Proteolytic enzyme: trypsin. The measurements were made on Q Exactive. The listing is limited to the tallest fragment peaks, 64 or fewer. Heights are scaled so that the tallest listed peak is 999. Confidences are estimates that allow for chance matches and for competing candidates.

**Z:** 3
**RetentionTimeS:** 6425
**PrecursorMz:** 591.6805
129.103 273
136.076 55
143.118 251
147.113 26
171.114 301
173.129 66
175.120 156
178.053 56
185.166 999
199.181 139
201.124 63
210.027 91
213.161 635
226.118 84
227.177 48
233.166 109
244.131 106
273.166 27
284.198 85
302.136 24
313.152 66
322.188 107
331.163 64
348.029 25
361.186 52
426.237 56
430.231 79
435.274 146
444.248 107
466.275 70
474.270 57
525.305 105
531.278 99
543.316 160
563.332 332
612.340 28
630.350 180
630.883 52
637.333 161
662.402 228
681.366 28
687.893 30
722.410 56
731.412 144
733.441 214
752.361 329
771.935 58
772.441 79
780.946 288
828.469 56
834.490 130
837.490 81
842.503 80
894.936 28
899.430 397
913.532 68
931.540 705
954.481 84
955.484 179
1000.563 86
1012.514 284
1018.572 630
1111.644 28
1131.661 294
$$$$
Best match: VLVSDKLSPTAVQIFR
Chance of being right: 99%
Lower-ranked matches: none
Chemical formula: C81H137N21O23; Monoisotopic mass: 1772.0196 Da; Neutral mass: 1772.020 Da; Order not shown by the fragments: D5-K6
What each peak is:
185.17 a2
931.54 y8
213.16 b2
1018.57 y9
563.33 y4
1131.66 y10
780.95 y14^2+
662.40 y5
733.44 y6
175.12 y1
435.27 y3
731.41 y13^2+
834.49 y7
322.19 y2
444.25 int. SDKL
244.13 int. DK
1000.56 y9-18
837.49 y15^2+
842.50 b8
772.44 y14-18^2+ isotope
430.23 int. VSDK
466.28 y8^2+
913.53 y8-18
313.15 int. SDK-18
173.13 int. LS-28
331.16 int. SDK
201.12 int. LS
771.94 y14-18^2+
722.41 y13-18^2+
687.89 y12^2+
1111.64 b11
302.14 int. VSD
Probably co-isolated: AVLFDYIEGR (2+), giving b2 171.11, b3 284.20, y3 361.19, y4 474.27, y5 637.33, y6 752.36, y7 899.43, y8 1012.51